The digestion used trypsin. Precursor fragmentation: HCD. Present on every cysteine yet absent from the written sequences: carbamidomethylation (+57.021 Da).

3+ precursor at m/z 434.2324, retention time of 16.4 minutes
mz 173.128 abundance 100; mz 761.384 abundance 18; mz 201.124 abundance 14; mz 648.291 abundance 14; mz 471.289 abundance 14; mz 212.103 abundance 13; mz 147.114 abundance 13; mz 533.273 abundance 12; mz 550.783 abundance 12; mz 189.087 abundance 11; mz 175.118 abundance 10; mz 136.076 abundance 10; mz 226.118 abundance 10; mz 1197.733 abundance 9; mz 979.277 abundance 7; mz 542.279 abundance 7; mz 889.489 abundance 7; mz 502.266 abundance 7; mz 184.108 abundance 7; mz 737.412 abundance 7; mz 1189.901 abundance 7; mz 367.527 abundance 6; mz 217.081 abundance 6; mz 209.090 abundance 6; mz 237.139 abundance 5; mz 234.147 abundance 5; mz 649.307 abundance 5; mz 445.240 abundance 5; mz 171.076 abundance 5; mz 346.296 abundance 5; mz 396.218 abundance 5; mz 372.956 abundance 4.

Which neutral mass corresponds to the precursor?
Computed: 1299.675 Da. Method: (m/z − 1.00728) × 3.

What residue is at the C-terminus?
K = lysine.

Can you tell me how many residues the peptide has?
12 amino acid residues.

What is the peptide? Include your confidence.
1. SIPNKLDSQNGK | 99%

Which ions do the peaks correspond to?
147.114 -> y1 | 533.273 -> y5 | 648.291 -> y6 | 761.384 -> y7 | 889.489 -> y8 | 445.240 -> y8^2+ | 502.266 -> y9^2+ | 550.783 -> y10^2+ | 201.124 -> b2 | 542.279 -> y10-NH3^2+ | 173.128 -> a2 | 184.108 -> PN-CO internal | 212.103 -> PN internal

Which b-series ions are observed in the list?
b2.

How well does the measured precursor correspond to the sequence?
The error is -2.2 ppm relative to the theoretical m/z of 434.2334.